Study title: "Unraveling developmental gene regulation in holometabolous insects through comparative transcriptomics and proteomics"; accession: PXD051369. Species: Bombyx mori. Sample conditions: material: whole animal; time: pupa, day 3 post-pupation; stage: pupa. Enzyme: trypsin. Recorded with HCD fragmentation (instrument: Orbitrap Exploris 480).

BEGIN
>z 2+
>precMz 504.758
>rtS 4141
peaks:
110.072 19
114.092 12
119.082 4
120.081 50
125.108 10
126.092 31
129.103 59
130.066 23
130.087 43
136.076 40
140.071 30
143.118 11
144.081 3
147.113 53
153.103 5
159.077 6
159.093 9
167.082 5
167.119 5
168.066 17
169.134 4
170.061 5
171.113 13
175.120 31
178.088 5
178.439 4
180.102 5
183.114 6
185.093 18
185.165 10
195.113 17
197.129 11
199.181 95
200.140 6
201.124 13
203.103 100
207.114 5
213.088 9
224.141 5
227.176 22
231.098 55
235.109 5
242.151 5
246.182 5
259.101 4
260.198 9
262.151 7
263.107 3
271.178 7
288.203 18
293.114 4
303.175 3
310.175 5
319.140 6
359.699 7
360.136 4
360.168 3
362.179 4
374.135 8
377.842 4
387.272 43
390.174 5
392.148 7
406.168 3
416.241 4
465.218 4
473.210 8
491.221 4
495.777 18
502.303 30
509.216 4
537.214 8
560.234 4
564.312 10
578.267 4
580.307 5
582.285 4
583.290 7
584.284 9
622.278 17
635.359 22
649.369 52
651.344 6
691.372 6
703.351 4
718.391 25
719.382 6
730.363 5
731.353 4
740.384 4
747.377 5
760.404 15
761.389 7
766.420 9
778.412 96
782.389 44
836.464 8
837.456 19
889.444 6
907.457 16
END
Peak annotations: 175.120 (y1) | 288.203 (y2) | 387.272 (y3) | 502.303 (y4) | 649.369 (y5) | 778.412 (y6) | 907.457 (y7) | 231.098 (b2) | 360.136 (b3) | 271.178 (y2-NH3) | 760.404 (y6-H2O) | 761.389 (y6-NH3) | 889.444 (y7-H2O) | 213.088 (b2-H2O) | 203.103 (a2) | 374.135 (int(EFD-H2O)) | 392.148 (int(EFD)) | 120.081 (Imm-F)
ID: TEEFDVLR, 0.90
PTMs: none
Monoisotopic mass: 1007.4924 Da
Matched intensity: 36%
Bond coverage: 7 of 7
Neutral mass: 1007.501 Da
Order not shown by the fragments: none